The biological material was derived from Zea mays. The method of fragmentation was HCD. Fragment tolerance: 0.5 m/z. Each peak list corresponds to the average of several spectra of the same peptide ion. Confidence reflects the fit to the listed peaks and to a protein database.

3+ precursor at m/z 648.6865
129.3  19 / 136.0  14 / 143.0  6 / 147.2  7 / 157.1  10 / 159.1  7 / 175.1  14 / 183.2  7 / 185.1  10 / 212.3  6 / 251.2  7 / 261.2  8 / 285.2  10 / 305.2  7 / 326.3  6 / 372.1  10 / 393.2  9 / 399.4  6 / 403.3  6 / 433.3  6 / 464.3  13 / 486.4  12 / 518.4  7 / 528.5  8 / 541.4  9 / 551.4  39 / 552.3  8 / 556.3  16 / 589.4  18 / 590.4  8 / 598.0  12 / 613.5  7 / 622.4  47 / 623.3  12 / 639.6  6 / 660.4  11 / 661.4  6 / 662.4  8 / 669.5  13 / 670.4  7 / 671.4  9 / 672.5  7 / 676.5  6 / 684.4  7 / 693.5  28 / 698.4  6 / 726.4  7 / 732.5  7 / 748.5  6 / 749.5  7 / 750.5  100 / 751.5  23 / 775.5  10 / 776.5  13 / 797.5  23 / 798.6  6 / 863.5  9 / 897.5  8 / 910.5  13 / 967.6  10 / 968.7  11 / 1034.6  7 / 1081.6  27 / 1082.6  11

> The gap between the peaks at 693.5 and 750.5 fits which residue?
The difference is 57.0, which corresponds to glycine (G), residue mass 57.0.

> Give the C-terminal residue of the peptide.
Arginine, R.

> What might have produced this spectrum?
#1 LAYAHLQIGNLGAASAAFR (99%)

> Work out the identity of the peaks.
175.1 = y1; 393.2 = y3; 464.3 = y4; 551.4 = y5; 622.4 = y6; 693.5 = y7; 750.5 = y8; 863.5 = y9; 1034.6 = y11; 185.1 = b2; 556.3 = b5; 669.5 = b6; 797.5 = b7; 399.4 = b7++; 910.5 = b8; 967.6 = b9; 1081.6 = b10; 541.4 = b10++; 598.0 = b11++; 776.5 = b16++; 305.2 = y2-NH3; 676.5 = y7-NH3; 157.1 = a2 or y1-H2O; 552.3 = y5 M+1; 623.3 = y6 M+1; 670.4 = b6 M+1; 751.5 = y8 M+1; 798.6 = b7 M+1; 1082.6 = b10 M+1

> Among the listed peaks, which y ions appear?
y1, y3, y4, y5, y6, y7, y8, y9 and y11.

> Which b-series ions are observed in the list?
b2, b5, b6, b7, b8, b9, b10, b11 and b16.

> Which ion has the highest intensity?
m/z 750.5 is identified as y8, representing the last 8 residues (GAASAAFR), charge 1+.

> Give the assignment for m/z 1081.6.
The m/z 1081.6 peak is b10, meaning the first 10 residues (LAYAHLQIGN), charge 1+.